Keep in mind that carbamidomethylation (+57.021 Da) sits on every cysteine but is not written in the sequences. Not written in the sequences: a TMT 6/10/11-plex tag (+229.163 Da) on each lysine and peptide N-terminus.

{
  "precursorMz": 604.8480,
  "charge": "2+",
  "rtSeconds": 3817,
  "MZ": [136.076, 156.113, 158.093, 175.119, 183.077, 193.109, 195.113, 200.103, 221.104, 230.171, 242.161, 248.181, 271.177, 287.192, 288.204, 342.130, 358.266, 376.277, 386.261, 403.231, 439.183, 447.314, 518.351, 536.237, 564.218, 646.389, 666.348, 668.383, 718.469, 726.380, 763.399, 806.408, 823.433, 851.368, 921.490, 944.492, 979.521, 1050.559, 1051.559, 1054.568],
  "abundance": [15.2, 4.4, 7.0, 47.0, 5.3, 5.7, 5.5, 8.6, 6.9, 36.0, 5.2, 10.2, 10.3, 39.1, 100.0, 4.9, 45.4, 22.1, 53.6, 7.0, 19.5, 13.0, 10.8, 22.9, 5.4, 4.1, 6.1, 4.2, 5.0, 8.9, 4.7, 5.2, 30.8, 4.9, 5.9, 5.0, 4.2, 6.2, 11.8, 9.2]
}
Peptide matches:
#1 GVPPPEDLR - 0.99
PTMs: only the fixed ones
Formula: C51[13C]4H90N13[15N]O16
Calculated monoisotopic mass: 1207.6764 Da
Mass error: +4.2 ppm
Share of listed intensity explained: 72%
Bond coverage: 6 of 8
Organism: Mus musculus
Residues whose order the peaks leave open: P4-E6
Annotated peaks: 175.12 is y1 | 288.20 is y2 | 403.23 is y3 | 726.38 is y6 | 823.43 is y7 | 287.19 is b1 | 386.26 is b2 | 921.49 is b7 | 158.09 is y1-NH3 | 271.18 is y2-NH3 | 806.41 is y7-NH3 | 358.27 is a2 | 195.11 is int(PP) | 342.13 is int(PED) | 439.18 is int(PPED) | 536.24 is int(PPPED) | 230.17 is cleaved tag

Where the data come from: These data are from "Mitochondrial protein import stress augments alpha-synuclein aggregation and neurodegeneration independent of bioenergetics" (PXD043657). The sample derives from Mus musculus. The sample: material: spinal cord, Triton X-100 insoluble fraction; extract: 0.5% Triton X-100 insoluble fraction. Proteins were proteolysed with trypsin. What were the spectra measured on? Orbitrap Fusion Lumos.